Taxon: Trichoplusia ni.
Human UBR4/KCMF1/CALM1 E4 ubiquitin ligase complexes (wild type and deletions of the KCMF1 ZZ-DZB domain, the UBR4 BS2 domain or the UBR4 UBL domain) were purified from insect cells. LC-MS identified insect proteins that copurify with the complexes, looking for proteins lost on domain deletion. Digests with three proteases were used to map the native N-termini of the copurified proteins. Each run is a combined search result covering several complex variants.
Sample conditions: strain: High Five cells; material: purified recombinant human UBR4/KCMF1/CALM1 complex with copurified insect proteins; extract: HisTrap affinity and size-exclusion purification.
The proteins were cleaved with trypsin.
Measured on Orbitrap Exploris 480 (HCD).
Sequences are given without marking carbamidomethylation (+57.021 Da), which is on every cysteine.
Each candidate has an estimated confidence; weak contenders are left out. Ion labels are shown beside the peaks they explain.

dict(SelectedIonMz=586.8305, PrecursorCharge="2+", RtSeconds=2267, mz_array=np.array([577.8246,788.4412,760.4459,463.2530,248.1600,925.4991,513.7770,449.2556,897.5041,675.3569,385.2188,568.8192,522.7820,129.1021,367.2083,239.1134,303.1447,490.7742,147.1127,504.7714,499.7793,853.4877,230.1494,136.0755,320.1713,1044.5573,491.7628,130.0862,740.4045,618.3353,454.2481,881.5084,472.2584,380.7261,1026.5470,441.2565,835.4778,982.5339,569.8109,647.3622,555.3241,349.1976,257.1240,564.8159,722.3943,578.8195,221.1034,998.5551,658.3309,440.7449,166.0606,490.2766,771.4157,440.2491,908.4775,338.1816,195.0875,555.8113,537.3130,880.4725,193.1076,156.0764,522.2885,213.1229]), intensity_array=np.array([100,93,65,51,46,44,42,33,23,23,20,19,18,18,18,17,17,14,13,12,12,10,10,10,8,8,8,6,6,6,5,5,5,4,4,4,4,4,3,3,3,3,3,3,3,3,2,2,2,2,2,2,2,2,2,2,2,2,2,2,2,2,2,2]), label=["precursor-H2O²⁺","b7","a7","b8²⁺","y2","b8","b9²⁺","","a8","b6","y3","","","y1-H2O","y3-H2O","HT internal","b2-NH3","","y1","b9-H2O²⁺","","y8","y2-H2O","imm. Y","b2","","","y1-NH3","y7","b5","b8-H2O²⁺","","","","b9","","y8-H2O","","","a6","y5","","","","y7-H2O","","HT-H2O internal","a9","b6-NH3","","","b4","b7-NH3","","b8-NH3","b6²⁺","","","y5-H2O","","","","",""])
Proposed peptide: YRIGQGIHTK (very high)
Modified residues: none; Formula: C52H85N17O14; Intensity explained: 81%; Backbone bonds with an ion: 8 of 9; Source protein: 60S ribosomal protein L3 (LOC113506956, A0A7E5WYP5); Location: 285-294; Taxon: Trichoplusia ni; Precursor neutral mass: 1171.646 Da; Specificity: one end was not made by the enzyme; Stretches of unproven order: Y1-R2